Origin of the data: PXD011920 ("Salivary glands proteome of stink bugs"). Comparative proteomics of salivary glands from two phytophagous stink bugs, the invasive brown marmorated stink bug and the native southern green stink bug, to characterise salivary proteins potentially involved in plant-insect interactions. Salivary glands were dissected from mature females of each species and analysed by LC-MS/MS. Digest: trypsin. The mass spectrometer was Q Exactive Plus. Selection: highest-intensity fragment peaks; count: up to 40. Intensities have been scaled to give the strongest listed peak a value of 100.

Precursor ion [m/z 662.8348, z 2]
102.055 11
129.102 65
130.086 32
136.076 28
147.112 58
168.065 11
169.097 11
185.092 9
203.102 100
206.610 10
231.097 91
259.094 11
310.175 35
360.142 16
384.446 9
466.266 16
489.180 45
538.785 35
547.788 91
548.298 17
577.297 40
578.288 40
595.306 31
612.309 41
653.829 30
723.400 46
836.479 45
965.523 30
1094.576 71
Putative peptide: TEEEIKEGVYK [very strong, 99%]
Mods: none
Elemental formula: C58H93N13O22
Calculated mass: 1323.6558 Da
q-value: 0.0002
Measured neutral mass: 1323.655 Da
Order not fixed by the main ion series: G8-V9
What each peak is:
mz,ion
203.102,a2
231.097,b2
547.788,y9++
1094.576,y9
129.102,y1-H2O
147.112,y1
723.400,y6
489.180,b4
836.479,y7
612.309,y10++
577.297,y5-H2O
310.175,y2
538.785,y9-H2O++
130.086,y1-NH3
595.306,y5
965.523,y8
653.829,p-H2O++
136.076,imm(Y)
466.266,y4
360.142,b3
259.094,int. EE
102.055,imm(E)